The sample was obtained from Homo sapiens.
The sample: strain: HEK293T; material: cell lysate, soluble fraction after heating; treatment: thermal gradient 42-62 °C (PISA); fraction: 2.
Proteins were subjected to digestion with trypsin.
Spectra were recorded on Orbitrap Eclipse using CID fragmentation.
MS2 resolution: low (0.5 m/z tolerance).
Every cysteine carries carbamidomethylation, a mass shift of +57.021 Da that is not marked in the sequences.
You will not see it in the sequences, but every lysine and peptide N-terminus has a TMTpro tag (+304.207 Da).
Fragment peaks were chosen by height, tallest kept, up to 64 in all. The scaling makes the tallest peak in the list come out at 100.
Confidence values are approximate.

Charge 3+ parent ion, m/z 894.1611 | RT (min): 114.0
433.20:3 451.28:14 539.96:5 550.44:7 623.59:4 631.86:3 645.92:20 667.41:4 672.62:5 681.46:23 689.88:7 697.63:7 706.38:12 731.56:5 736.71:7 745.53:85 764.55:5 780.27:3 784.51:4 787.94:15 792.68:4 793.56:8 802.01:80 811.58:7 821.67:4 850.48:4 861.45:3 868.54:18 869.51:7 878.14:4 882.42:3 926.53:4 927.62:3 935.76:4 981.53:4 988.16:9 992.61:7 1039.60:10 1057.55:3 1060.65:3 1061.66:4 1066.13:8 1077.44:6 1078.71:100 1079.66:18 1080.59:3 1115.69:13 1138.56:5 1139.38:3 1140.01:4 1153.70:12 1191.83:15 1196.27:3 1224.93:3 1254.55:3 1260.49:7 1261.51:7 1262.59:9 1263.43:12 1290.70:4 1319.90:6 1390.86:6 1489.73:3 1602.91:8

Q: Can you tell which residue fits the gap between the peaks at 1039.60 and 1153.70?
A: For a gap of 114.10, the match is asparagine (N), with residue mass 114.04.

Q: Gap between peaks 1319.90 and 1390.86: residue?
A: Taking the difference yields 70.96, in agreement with alanine (A), residue mass 71.04.

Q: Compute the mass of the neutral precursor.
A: M = (m/z − 1.00728) × 3 = 2679.461 Da.

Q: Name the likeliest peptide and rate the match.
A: QASDYGINHAQLPLGNFVK
Posterior probability: 99%

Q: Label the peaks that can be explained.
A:
1078.71	y7
745.53	b11^2
802.01	b12^2
681.46	b10^2
645.92	b9^2
1079.66	y7+i
868.54	y5
1191.83	y8
451.28	y1
1115.69	b18^2 or y18-H2O^2
1153.70	b8
706.38	b4
1039.60	b7
988.16	y15^2
793.56	y4-H2O or b12-NH3^2
1066.13	b17^2
1602.91	b12
550.44	y2
992.61	b16^2
811.58	y4
1319.90	y9
1390.86	y10
539.96	y7^2
764.55	y11^2
878.14	y13^2
1290.70	b9
926.53	b6
821.67	y12^2
1061.66	y7-NH3
935.76	b15^2
981.53	y6
1489.73	b11
927.62	b6+i

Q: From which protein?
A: tRNA methyltransferase 10 homolog A (TRMT10A, Q8TBZ6), residues 221 to 239.